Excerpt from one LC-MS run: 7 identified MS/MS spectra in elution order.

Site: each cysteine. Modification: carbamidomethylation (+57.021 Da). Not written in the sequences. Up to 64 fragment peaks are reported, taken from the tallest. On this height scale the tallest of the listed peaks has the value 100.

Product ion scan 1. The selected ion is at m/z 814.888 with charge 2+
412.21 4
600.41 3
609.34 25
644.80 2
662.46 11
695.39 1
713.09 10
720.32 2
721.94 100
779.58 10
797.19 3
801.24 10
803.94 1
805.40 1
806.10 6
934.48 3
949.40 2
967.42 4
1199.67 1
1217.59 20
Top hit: GEPGAPGENGTPGQAGAR(+6.02), high, 90%
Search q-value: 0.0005
Peak assignments: 412.21 b5, 600.41 y13-H2O++, 609.34 y13++, 662.46 y7, 695.39 b8, 713.09 y16-H2O++, 721.94 y16++, 806.10 precursor-H2O++, 934.48 y10, 949.40 b11-H2O, 967.42 b11, 1199.67 y13-H2O, 1217.59 y13

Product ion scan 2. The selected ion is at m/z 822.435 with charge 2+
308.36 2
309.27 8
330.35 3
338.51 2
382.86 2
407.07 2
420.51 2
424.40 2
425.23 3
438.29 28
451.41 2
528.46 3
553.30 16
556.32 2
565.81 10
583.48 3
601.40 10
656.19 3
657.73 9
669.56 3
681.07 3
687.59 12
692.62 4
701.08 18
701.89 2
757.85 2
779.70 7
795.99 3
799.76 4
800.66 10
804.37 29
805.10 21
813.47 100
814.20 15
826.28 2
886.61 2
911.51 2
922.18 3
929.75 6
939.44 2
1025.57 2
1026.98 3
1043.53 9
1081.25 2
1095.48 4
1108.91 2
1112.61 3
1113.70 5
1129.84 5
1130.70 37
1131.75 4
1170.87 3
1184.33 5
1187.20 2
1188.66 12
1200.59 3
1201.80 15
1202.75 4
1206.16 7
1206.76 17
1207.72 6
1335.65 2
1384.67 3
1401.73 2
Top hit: ELSLASNELK(+6.02)DEGAR(+6.02), very high, 99%
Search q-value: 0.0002
Peak assignments: 309.27 y3, 330.35 b3, 425.23 b4-H2O, 438.29 y4, 553.30 y5, 565.81 y10++, 583.48 b6-H2O, 601.40 b6, 669.56 y6-H2O, 687.59 y6, 800.66 y7, 813.47 precursor-H2O++, 939.44 b9-H2O, 1043.53 y9, 1112.61 y10-H2O, 1113.70 y10-NH3, 1130.70 y10, 1131.75 y10 13C, 1188.66 b11-H2O, 1201.80 y11, 1202.75 y11 13C, 1206.76 b11, 1207.72 b11 13C, 1335.65 b12, 1384.67 y13-NH3, 1401.73 y13

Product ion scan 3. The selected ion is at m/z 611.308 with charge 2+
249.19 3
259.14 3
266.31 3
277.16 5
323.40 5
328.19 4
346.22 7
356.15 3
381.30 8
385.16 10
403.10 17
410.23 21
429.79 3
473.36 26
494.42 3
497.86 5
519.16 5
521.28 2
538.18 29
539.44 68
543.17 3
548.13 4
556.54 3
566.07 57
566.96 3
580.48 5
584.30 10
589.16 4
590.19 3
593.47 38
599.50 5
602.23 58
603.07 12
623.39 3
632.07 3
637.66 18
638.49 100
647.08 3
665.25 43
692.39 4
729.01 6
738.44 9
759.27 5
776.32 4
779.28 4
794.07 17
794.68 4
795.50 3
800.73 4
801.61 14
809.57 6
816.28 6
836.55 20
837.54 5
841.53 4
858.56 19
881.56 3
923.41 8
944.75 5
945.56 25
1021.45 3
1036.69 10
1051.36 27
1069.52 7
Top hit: EFSGYVESGLK(+6.02), very high, 99%
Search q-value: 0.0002
Peak assignments: 259.14 b2-H2O, 266.31 y2, 277.16 b2, 323.40 y3, 346.22 b3-H2O, 403.10 b4-H2O, 410.23 y4, 429.79 y8++, 473.36 y9++, 521.28 y5-H2O, 539.44 y5, 584.30 b5, 602.23 precursor-H2O++, 638.49 y6, 801.61 y7, 841.53 y8-NH3, 858.56 y8, 945.56 y9, 1069.52 b10

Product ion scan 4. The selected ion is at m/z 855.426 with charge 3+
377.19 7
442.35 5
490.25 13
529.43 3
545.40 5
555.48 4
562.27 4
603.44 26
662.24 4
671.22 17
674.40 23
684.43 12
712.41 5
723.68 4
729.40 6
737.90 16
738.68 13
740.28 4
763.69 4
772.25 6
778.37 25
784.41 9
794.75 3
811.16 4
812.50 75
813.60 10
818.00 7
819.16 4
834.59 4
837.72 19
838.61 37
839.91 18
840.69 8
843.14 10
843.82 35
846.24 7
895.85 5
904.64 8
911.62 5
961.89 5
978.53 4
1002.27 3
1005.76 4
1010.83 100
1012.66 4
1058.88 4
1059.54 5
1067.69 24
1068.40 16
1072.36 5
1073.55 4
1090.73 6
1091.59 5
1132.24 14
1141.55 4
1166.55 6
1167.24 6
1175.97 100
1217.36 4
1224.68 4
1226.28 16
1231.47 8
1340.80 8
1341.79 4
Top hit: ITSENPDEGFK(+6.02)PSSGTVQELNFR(+6.02), very high, 99%
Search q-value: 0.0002
Peak assignments: 442.35 y3, 545.40 b5, 555.48 y4, 603.44 y16+++, 671.22 y12++, 674.40 y18+++, 684.43 y5, 737.90 y13++, 740.28 b7-NH3, 784.41 y21+++, 812.50 y6, 813.60 y6 13C, 839.91 y15++, 904.64 y16++, 911.62 y7, 961.89 y17++, 1005.76 b19++, 1010.83 y18++, 1012.66 y8, 1067.69 y19++, 1072.36 b10-H2O, 1073.55 b10-H2O 13C, 1132.24 y20++, 1175.97 y21++, 1224.68 b11, 1226.28 y22++, 1340.80 y12, 1341.79 y12 13C

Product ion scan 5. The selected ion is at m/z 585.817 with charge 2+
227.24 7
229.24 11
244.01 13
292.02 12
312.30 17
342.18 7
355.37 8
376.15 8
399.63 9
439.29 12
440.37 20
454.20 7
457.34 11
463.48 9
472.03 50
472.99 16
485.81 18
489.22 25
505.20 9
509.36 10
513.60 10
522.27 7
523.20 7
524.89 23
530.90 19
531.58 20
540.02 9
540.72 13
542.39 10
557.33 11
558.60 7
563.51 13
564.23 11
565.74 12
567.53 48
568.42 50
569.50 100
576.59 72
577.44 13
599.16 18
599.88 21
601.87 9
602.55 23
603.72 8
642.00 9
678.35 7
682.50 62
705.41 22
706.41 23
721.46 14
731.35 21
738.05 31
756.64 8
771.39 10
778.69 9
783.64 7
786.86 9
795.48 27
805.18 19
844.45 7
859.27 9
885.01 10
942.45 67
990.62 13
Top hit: VEFILEQMR(+6.02), very high, 99%
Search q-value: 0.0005
Peak assignments: 229.24 b2, 312.30 y2, 342.18 y5++, 376.15 b3, 440.37 y3, 472.03 y7++, 489.22 b4, 569.50 y4, 576.59 precursor-H2O++, 602.55 b5, 603.72 b5 13C, 682.50 y5, 731.35 b6, 795.48 y6, 942.45 y7, 990.62 b8

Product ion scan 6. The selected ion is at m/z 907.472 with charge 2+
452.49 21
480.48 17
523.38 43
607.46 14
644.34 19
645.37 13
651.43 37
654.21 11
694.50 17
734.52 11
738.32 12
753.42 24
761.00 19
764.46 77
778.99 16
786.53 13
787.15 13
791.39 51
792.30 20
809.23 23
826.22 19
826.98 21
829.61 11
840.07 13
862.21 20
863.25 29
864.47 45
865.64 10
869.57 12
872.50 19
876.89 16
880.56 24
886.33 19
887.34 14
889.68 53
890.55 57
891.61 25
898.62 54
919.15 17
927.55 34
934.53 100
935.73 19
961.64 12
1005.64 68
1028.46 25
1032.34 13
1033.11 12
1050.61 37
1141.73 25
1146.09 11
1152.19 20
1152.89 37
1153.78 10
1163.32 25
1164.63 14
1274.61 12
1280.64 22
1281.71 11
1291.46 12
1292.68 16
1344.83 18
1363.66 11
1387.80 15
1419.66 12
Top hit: EEFQQFAGLLQAGIEK(+6.02), very high, 99%
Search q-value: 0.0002
Peak assignments: 452.49 y4, 523.38 y5, 644.34 b5-H2O, 651.43 y6, 764.46 y7, 791.39 b6-H2O, 809.23 b6, 863.25 b7-NH3, 880.56 b7, 898.62 precursor-H2O++, 934.53 y9, 935.73 y9 13C, 1005.64 y10, 1050.61 b9, 1152.89 y11, 1153.78 y11 13C, 1274.61 b11-NH3, 1280.64 y12, 1281.71 y12 13C, 1344.83 b12-H2O, 1419.66 b13

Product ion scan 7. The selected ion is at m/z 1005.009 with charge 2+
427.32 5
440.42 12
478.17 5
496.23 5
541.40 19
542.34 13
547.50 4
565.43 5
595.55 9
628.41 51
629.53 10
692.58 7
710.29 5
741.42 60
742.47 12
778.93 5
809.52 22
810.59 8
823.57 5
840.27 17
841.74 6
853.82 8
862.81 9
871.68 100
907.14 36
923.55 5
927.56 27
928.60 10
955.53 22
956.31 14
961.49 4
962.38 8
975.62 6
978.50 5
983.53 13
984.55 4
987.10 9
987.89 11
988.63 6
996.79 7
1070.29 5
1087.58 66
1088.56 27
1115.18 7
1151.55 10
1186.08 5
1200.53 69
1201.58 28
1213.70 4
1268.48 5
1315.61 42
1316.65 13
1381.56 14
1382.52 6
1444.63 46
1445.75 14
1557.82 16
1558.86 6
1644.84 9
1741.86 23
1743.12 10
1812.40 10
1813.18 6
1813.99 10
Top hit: VPAPSIEDICSVLSTVCR(+6.02), very high, 99%
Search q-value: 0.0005
Peak assignments: 440.42 y3, 541.40 y4, 547.50 b6-H2O, 565.43 b6, 628.41 y5, 629.53 y5 13C, 741.42 y6, 742.47 y6 13C, 809.52 b8, 810.59 b8 13C, 840.27 y7, 871.68 y15++, 907.14 y16++, 927.56 y8, 928.60 y8 13C, 955.53 y17++, 1087.58 y9, 1088.56 y9 13C, 1151.55 b11-H2O, 1200.53 y10, 1201.58 y10 13C, 1268.48 b12, 1315.61 y11, 1316.65 y11 13C, 1381.56 b13, 1382.52 b13 13C, 1444.63 y12, 1445.75 y12 13C, 1557.82 y13, 1558.86 y13 13C, 1644.84 y14, 1741.86 y15

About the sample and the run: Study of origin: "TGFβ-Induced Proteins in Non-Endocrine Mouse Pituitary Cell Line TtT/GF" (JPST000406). The sample was obtained from Mus musculus. Sample details: strain: TtT/GF; material: cultured cells; silac mix: vehicle (light) and SB431542 TGFβ receptor I inhibitor (heavy); fraction: fraction 4. Proteolysis: trypsin. Instrument for these spectra: LTQ Orbitrap. Low-resolution MS/MS; allow 0.5 m/z on fragment masses.